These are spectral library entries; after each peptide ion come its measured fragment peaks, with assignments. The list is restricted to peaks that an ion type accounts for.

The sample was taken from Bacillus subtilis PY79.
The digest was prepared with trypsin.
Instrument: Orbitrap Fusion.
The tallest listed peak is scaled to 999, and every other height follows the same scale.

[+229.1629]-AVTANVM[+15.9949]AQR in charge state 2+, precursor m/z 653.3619
<peaks>
175.119	111 <y_1+>
230.171	174 <tag ion>
273.213	81 <a_1+>
286.152	44 <y_2-NH3+>
301.208	166 <b_1+>
357.189	80 <y_3-NH3+>
372.282	49 <a_2+>
374.216	39 <y_3+>
400.277	113 <b_2+>
457.253	28 <y_4-CH4SO+>
501.325	88 <b_3+>
572.363	124 <b_4+>
621.364	999 <p-CH4SO++>
658.411	65 <a_5+>
670.365	27 <y_6-CH4SO+>
686.406	337 <b_5+>
741.403	48 <y_7-CH4SO+>
757.479	209 <a_6+>
785.475	159 <b_6+>
842.450	140 <y_8-CH4SO+>
868.512	95 <b_7-CH4SO+>
939.549	57 <b_8-CH4SO+>
941.518	165 <y_9-CH4SO+>
</peaks>
Match confidence: 0.99